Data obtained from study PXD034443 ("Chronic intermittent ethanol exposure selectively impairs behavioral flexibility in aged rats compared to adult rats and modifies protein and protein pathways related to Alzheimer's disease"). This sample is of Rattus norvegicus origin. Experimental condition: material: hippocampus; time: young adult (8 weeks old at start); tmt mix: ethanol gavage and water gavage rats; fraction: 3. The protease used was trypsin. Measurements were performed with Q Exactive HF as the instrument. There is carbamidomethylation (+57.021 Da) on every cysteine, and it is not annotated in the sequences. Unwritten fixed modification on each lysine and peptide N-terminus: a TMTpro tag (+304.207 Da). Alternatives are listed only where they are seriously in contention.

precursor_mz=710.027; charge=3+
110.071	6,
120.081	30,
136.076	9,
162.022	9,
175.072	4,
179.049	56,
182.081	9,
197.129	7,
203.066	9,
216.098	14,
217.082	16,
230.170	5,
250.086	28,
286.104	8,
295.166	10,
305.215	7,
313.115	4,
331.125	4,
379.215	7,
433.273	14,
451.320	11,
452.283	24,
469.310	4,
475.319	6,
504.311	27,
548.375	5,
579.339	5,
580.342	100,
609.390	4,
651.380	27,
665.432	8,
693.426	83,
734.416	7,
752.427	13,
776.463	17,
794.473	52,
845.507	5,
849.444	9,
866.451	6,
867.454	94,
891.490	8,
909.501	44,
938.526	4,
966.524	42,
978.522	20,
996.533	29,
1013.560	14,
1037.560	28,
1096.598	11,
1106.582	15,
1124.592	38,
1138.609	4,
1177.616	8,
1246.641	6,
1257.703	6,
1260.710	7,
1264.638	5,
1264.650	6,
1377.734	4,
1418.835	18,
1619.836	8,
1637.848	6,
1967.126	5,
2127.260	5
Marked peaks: y1 (179.049) | y2 (250.086) | b1 (433.273) | b2 (504.311) | b3 (651.380) | b4 (752.427) | b5 (867.454) | b6 (966.524) | b7 (1037.560) | b8 (1138.609) | b14 (1637.848) | b4-H2O (734.416) | b5-H2O (849.444) | b9-H2O (1177.616) | b10-H2O (1264.650) | b11-H2O (1377.734) | b14-H2O (1619.836) | a6 (938.526) | imm(F) (120.081) | intact tag (305.215)
Candidate: QAFTDVATGSLGQGLGAAC
Conf.: secure
Other possibilities: none found
Modified residues: only the fixed ones
Calculated monoisotopic mass: 2127.0591 Da
Share of listed intensity explained: 38%
Bonds covered: 11 of 18
Order taken from the database: G9-G14, L15-A17